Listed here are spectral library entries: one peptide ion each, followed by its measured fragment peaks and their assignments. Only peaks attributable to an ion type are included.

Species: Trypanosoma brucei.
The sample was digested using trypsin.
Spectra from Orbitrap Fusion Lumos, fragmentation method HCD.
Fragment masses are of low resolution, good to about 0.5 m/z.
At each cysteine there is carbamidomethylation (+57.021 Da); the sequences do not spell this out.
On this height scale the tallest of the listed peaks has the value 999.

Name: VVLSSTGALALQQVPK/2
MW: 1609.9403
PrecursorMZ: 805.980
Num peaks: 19
171.12 688 a(2)
199.15 999 b(2)
244.18 651 y(2)
312.24 237 b(3)
343.25 212 y(3)
599.37 245 y(5)
626.31 154 b(7)-H2O
712.48 266 y(6)
783.53 347 y(7)
784.54 175 y(7) iso1
879.52 267 y(8)-NH3
896.59 206 y(8)
1024.59 343 y(10)
1025.58 219 y(10) iso1
1125.77 177 y(11)
1212.76 302 y(12)
1213.82 172 y(12) iso1
1299.79 286 y(13)
1300.80 240 y(13) iso1
Conf.: very high

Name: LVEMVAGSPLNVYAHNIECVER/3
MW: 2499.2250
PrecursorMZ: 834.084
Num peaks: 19
185.22 789 a(2)
213.18 628 b(2)
325.19 205 b(3)-NH3
342.18 848 b(3)
473.21 291 b(4)
857.69 845 y(14)^2+
901.17 268 y(15)^2+
919.50 276 y(7)
929.66 691 y(16)^2+
965.26 999 y(17)^2+
1014.80 473 y(18)^2+
1056.55 367 y(8)
1057.59 243 y(8) iso1
1080.22 558 y(19)^2+
1127.62 423 y(9)
1128.58 325 y(9) iso1
1290.69 799 y(10)
1291.68 573 y(10) iso1
1503.75 209 y(12)
Conf.: very high

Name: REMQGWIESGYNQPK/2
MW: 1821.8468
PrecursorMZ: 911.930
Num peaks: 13
147.05 215 y(1)
159.13 178 immonium W
244.12 999 y(2)
417.17 178 b(3)
788.50 238 b(6)
1030.53 327 b(8)
1174.55 311 b(10)
1309.64 262 a(11)
1337.72 235 b(11)
1451.76 456 b(12)
1452.77 310 b(12) iso1
1579.85 458 b(13)
1580.80 435 b(13) iso1
Conf.: very high

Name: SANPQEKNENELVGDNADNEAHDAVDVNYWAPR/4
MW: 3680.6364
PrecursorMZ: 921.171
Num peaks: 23
272.24 179 y(2)
343.24 138 y(3)
529.40 126 y(4)
621.59 270 b(11)^2+
806.49 151 y(6)
879.23 142 y(15)^2+
905.62 154 y(7)
936.70 104 y(16)^2+
972.21 107 y(17)^2+
1020.56 224 y(8)
1021.62 138 y(8) iso1
1029.32 171 y(18)^2+
1086.80 133 y(19)^2+
1115.32 999 y(20)^2+
1119.69 98 y(9)
1137.63 200 b(31)^3+ or y(30)^3+
1164.88 561 y(21)^2+
1190.70 146 y(10)
1221.41 134 y(22)^2+
1305.71 170 y(11)
1306.69 137 y(11) iso1
1442.80 149 y(12)
1443.77 110 y(12) iso1
Conf.: very high